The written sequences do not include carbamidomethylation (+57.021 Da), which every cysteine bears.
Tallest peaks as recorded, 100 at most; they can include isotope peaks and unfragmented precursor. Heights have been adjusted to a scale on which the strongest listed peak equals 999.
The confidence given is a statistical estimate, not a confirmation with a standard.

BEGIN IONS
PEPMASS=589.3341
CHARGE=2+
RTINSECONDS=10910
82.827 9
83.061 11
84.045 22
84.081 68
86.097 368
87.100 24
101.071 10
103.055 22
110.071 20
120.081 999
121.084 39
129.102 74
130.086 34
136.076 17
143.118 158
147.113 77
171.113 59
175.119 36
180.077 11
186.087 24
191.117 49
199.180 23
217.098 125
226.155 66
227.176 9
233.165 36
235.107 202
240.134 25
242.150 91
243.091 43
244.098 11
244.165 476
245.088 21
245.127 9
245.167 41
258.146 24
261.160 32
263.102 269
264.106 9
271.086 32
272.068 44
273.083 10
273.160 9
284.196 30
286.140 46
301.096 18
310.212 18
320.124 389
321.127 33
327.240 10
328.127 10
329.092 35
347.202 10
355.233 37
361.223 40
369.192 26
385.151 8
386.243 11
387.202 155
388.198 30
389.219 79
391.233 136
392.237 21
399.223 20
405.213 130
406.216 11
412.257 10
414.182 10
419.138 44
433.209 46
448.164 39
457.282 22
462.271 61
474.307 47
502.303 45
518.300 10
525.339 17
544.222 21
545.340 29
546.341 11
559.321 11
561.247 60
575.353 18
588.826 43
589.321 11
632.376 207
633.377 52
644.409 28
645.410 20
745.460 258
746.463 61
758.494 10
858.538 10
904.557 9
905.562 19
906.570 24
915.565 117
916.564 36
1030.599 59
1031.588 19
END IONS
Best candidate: FDGILGLAFPK
Probability: 99%
Other candidates: n/a
Formula: C58H88N12O14
Calculated monoisotopic mass: 1176.6543 Da
Bond coverage: 10 of 10
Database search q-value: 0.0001
Protein: Cathepsin D (CTSD, A0A674HIU5)
Position in protein: 181-191
Residues whose order the peaks leave open: none
What each peak is: 147.113 y1, 244.165 y2, 391.233 y3, 462.271 y4, 575.353 y5, 632.376 y6, 745.460 y7, 858.538 y8, 915.565 y9, 1030.599 y10, 263.102 b2, 320.124 b3, 433.209 b4, 129.102 y1-H2O, 130.086 y1-NH3, 226.155 y2-H2O, 235.107 a2, 405.213 a4, 143.118 internal GI-CO, 171.113 internal GI, 199.180 internal IL-CO, 227.176 internal IL, 242.150 internal GLA, 245.127 internal FP, 284.196 internal GIL, 286.140 internal DGI, 355.233 internal LGLA, 389.219 internal GLAF, 399.223 internal DGIL, 84.081 immonium K-NH3, 86.097 immonium L/I, 120.081 immonium F, 87.100 immonium L/I isotope, 121.084 immonium F isotope, 245.167 y2 isotope, 264.106 b2 isotope, 321.127 b3 isotope, 392.237 y3 isotope, 406.216 a4 isotope, 633.377 y6 isotope, 746.463 y7 isotope, 916.564 y9 isotope

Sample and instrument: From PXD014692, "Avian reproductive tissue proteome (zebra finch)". Sample species: Taeniopygia guttata. Conditions of this sample: run type: fraction series; extract: RIPA buffer protein extract, SDS-PAGE in-gel tryptic digest. Digestion was done with trypsin. Which instrument and fragmentation? Q Exactive and HCD.